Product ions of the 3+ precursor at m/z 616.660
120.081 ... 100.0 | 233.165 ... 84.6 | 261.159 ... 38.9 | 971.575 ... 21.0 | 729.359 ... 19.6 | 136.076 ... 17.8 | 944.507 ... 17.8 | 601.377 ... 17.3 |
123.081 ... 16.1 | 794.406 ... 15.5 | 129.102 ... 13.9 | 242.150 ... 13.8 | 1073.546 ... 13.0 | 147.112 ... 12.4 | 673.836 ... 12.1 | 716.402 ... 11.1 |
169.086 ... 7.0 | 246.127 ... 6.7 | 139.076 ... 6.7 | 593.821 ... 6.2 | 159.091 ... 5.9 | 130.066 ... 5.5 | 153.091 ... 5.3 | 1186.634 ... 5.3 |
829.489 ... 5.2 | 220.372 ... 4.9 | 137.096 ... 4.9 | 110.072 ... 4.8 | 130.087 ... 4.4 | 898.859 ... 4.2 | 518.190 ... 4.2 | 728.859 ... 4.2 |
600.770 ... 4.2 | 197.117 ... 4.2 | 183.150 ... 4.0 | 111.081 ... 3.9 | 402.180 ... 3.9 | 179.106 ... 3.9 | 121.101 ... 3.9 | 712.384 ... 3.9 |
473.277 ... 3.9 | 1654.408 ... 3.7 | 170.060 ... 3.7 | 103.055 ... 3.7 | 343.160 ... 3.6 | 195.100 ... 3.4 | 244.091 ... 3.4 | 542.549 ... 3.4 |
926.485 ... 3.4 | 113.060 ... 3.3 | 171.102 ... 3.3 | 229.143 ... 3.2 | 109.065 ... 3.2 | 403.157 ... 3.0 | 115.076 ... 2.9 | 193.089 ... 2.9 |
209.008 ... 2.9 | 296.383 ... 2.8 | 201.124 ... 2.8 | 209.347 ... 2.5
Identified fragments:
ion	m/z
y1	147.112
y5	601.377
y6	716.402
y7	829.489
y8	944.507
y9	1073.546
y10	1186.634
y10 2+	593.821
y11 2+	673.836
y13 2+	794.406
b2	261.159
y1-H2O	129.102
y1-NH3	130.087
y8-H2O	926.485
y12-H2O 2+	728.859
y12-NH3 2+	729.359
a2	233.165
internal LQ	242.150
internal LQC(+57.02)	402.180
internal C(+57.02)LED	518.190
imm(F)	120.081
Leading candidate: FLLQC(+57.02)LEDLDANLRK
Match confidence: firm, 99%
Modifications: carbamidomethylation on C5
Molecular formula: C81H134N22O25S
Calculated monoisotopic mass: 1846.9611 Da
Intensity explained: 67%
Source protein: Cryptochrome-1 (CRY1, Q16526)
Location: 54-68
Organism: Homo sapiens
Precursor neutral mass: 1846.958 Da
Residues the ladder does not order: F1-L2, L3-Q4, A11-R14

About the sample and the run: Biological source: Homo sapiens. Sample details: tag: FLAG. The proteins had been digested by trypsin. Note that fragmentation was by HCD.